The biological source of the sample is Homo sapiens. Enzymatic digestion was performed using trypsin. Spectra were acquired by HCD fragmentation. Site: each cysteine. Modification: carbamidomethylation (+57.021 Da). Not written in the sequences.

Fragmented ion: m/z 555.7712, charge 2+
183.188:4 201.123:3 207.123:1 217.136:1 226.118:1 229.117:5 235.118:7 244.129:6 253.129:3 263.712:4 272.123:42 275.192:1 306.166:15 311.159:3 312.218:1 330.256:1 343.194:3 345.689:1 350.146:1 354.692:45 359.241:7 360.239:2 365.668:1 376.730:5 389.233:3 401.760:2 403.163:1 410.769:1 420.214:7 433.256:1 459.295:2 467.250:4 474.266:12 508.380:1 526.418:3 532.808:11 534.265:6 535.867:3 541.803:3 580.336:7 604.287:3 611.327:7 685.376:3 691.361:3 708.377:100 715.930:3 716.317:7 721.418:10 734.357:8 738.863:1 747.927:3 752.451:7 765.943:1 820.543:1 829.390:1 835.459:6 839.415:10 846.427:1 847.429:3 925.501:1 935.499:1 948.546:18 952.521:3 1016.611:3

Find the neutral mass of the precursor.
With 1.00728 as the proton mass, (m/z − 1.00728) × 2 = 1109.528 Da.

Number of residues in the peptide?
It has 9 residues.

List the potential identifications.
* [Carbamyl]-DLMPHDLAR, 0.99

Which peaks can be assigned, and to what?
y3	359.241
y4	474.266
y5	611.327
y5++	306.166
y6	708.377
y6++	354.692
y7	839.415
y7++	420.214
b2	272.123
b3	403.163
y6-H2O++	345.689
a2	244.129
int(DL-CO)	201.123
int(PH-CO)	207.123
int(DL)	229.117
int(PH)	235.118
int(PHD)	350.146
int(PHDLA)	534.265

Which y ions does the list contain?
y3, y4, y5, y6 and y7.